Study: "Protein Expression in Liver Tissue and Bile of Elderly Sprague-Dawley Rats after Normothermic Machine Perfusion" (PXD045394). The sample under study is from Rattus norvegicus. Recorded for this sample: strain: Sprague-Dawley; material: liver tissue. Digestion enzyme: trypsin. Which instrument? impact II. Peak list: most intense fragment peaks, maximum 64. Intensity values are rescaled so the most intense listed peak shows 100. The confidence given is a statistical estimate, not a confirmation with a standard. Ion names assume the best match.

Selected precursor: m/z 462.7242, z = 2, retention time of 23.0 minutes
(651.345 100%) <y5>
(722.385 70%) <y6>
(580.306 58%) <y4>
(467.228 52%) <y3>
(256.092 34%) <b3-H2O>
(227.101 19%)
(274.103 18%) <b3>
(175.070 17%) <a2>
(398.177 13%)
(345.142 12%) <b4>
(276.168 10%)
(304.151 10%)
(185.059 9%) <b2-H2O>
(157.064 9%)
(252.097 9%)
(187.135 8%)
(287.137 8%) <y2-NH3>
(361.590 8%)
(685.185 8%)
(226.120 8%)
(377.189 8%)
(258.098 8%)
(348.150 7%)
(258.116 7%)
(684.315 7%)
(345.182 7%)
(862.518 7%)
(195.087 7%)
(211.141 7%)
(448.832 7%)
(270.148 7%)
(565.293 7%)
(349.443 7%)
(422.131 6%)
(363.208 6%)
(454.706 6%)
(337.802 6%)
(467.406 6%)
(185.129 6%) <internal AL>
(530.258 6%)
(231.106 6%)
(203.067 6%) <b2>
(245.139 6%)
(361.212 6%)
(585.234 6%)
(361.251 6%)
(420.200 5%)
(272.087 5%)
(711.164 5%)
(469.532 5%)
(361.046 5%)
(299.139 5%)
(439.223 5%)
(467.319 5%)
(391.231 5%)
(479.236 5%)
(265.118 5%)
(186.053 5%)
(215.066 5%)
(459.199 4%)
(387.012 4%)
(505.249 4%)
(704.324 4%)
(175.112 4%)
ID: DSAALYER
Assignment confidence: 95%
Also possible: none in contention
Modified residues: none; Formula: C39H61N11O15; Calculated monoisotopic mass: 923.4349 Da; Error: -1.1 ppm; Bonds covered: 4 of 7; From protein: Dimethylglycine dehydrogenase, mitochondrial (Dmgdh, Q63342); Precursor neutral mass: 923.434 Da; Specificity: one end was not made by the enzyme